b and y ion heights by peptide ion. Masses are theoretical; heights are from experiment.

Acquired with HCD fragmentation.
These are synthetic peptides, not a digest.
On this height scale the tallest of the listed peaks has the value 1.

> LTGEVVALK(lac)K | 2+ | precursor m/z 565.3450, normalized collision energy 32
147.1128:0.407 <y1>
215.1390:0.719 <b2>
272.1605:0.054 <b3>
315.7129:0.014 <y5 2+>
347.2289:0.487 <y2>
365.2471:0.051 <y6 2+>
401.2031:0.193 <b4>
460.3130:0.264 <y3>
500.2715:0.117 <b5>
508.8029:0.037 <y9 2+>
531.3501:0.588 <y4>
599.3399:0.005 <b6>
630.4185:0.737 <y5>
670.3770:0.094 <b7>
729.4869:0.401 <y6>
858.5295:0.099 <y7>
915.5510:1.000 <y8>
983.5771:0.004 <b9>
1016.5986:0.427 <y9>

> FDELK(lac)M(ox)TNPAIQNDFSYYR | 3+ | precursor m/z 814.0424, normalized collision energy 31
175.1190:0.522 <y1>
251.1264:0.052 <y3 2+>
263.1026:0.267 <b2>
338.1823:0.266 <y2>
353.1763:0.093 <b5 2+>
392.1452:0.151 <b3>
477.2179:0.255 <b7 2+>
501.2456:0.065 <y3>
505.2293:0.017 <b4>
534.2393:0.099 <b8 2+>
582.7657:0.118 <b9 2+>
588.2776:0.297 <y4>
618.2842:0.019 <b10 2+>
638.8015:0.114 <y10 2+>
687.3279:0.299 <y11 2+>
705.3454:0.118 <b5>
735.3461:0.353 <y5>
744.3493:0.014 <y12 2+>
850.3730:0.417 <y6>
852.3808:0.022 <b6>
853.3905:0.207 <b14 2+>
953.4285:0.031 <b7>
964.4159:0.487 <y7>
970.4407:0.150 <b16 2+>
1067.4714:0.077 <b8>
1089.5122:0.034 <y17 2+>
1092.4745:1.000 <y8>
1133.5040:0.048 <b18 2+>
1205.5586:0.361 <y9>
1235.5613:0.066 <b10>
1276.5957:0.020 <y10>
1348.6454:0.081 <b11>
1373.6484:0.277 <y11>
1588.7390:0.040 <y13>

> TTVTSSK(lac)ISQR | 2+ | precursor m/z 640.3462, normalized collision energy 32
203.1026:0.386 <b2>
302.1711:0.085 <b3>
303.1775:0.073 <y2>
352.2085:0.016 <y5 2+>
390.2096:0.201 <y3>
395.7245:0.006 <y6 2+>
403.2187:0.127 <b4>
439.2405:0.071 <y7 2+>
489.7644:0.011 <y8 2+>
490.2508:0.013 <b5>
503.2936:0.160 <y4>
553.2904:0.006 <b10 2+>
577.2828:0.083 <b6>
703.4097:0.164 <y5>
777.3989:0.034 <b7>
790.4418:0.332 <y6>
877.4738:0.669 <y7>
977.5150:0.009 <b9>
978.5214:1.000 <y8>
1077.5898:0.389 <y9>
1178.6376:0.012 <y10>

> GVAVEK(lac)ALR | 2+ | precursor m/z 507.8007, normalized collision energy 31
157.0972:1.000 <b2>
175.1190:0.454 <y1>
228.1343:0.415 <b3>
288.2030:0.161 <y2>
327.2027:0.053 <b4>
344.7030:0.036 <y5 2+>
359.2401:0.147 <y3>
394.2372:0.090 <y6 2+>
429.7558:0.043 <y7 2+>
456.2453:0.044 <b5>
559.3562:0.237 <y4>
656.3614:0.016 <b6>
688.3988:0.900 <y5>
787.4672:0.375 <y6>
840.4825:0.027 <b8>
858.5043:0.549 <y7>

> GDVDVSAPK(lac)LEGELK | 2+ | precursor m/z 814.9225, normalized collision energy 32
147.1128:0.225 <y1>
173.0557:0.101 <b2>
260.1969:0.155 <y2>
272.1241:0.160 <b3>
387.1510:0.408 <b4>
389.2395:0.040 <y3>
446.2609:0.221 <y4>
486.2195:0.133 <b5>
493.2819:0.115 <y8 2+>
528.8004:0.005 <y9 2+>
575.3035:0.096 <y5>
620.8064:0.078 <b12 2+>
644.2886:0.054 <b7>
685.3277:0.055 <b13 2+>
688.3876:0.067 <y6>
888.5037:0.033 <y7>
985.5565:1.000 <y8>
1054.5415:0.037 <b10>
1056.5935:0.213 <y9>
1143.6256:0.530 <y10>
1240.6056:0.013 <b12>
1242.6940:0.063 <y11>

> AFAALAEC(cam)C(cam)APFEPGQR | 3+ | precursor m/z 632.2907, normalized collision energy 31
175.1190:0.211 <y1>
219.1128:0.324 <b2>
290.1499:0.283 <b3>
360.1990:0.064 <y3>
361.1870:0.220 <b4>
415.7114:0.268 <y7 2+>
451.2299:0.074 <y8 2+>
457.2518:0.831 <y4>
474.2711:0.163 <b5>
545.3082:0.183 <b6>
586.2944:0.134 <y5>
611.2606:0.022 <y10 2+>
674.3508:0.126 <b7>
733.3628:0.144 <y6>
803.3610:0.007 <y14 2+>
830.4155:1.000 <y7>
834.3815:0.042 <b8>
901.4526:0.114 <y8>
1061.4833:0.014 <y9>
1065.4492:0.046 <b10>
1221.5139:0.029 <y10>
1350.5565:0.007 <y11>

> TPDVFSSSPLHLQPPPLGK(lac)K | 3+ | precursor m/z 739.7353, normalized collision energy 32
147.1128:0.260 <y1>
199.1077:0.163 <b2>
314.1347:0.610 <b3>
347.2289:0.119 <y2>
356.2236:0.009 <y6 2+>
404.2504:0.098 <y3>
404.7500:0.073 <y7 2+>
413.2031:0.356 <b4>
525.3213:0.007 <y9 2+>
560.2715:0.157 <b5>
584.7853:0.210 <b11 2+>
593.8508:0.085 <y10 2+>
614.3872:0.105 <y5>
641.3273:0.193 <b12 2+>
647.3035:0.059 <b6>
650.3928:0.017 <y11 2+>
698.9192:0.009 <y12 2+>
705.3566:0.056 <b13 2+>
742.4352:0.091 <y13 2+>
785.9512:0.073 <y14 2+>
808.4927:1.000 <y7>
829.4672:0.259 <y15 2+>
903.0015:0.439 <y16 2+>
918.4203:0.046 <b9>
936.5513:0.046 <y8>
952.5356:0.045 <y17 2+>
1010.0491:0.104 <y18 2+>
1031.5044:0.129 <b10>
1049.6354:0.036 <y9>
1058.5754:0.005 <y19 2+>
1168.5634:0.038 <b11>
1186.6942:0.039 <y10>
1281.6473:0.006 <b12>
1299.7783:0.018 <y11>
1396.8311:0.011 <y12>
1409.7059:0.038 <b13>

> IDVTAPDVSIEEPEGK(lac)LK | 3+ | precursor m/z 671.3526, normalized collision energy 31
147.1128:0.178 <y1>
229.1183:0.356 <b2>
260.1969:0.096 <y2>
328.1867:0.104 <b3>
372.2185:0.333 <y6 2+>
429.2344:0.118 <b4>
460.3130:0.035 <y3>
500.2715:0.168 <b5>
517.3344:0.226 <y4>
597.3243:0.083 <b6>
646.3770:0.181 <y5>
708.3668:0.008 <y12 2+>
712.3512:0.071 <b7>
743.4298:1.000 <y6>
756.8932:0.037 <y13 2+>
811.4196:0.052 <b8>
872.4724:0.191 <y7>
898.4517:0.047 <b9>
1001.5150:0.311 <y8>
1114.5990:0.091 <y9>
1140.5782:0.006 <b11>
1201.6311:0.096 <y10>
1269.6208:0.005 <b12>
1300.6995:0.009 <y11>

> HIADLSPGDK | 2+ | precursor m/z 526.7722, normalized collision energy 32
147.1128:0.426 <y1>
251.1503:1.000 <b2>
262.1397:0.062 <y2>
319.1612:0.080 <y3>
322.1874:0.030 <b3>
366.1821:0.071 <y7 2+>
396.2060:0.014 <b8 2+>
416.2140:0.629 <y4>
437.2143:0.207 <b4>
503.2460:0.255 <y5>
550.2984:0.047 <b5>
616.3301:0.202 <y6>
637.3304:0.095 <b6>
731.3570:0.093 <y7>
734.3832:0.018 <b7>
791.4046:0.078 <b8>
802.3941:0.840 <y8>
906.4316:0.086 <b9>
915.4782:0.253 <y9>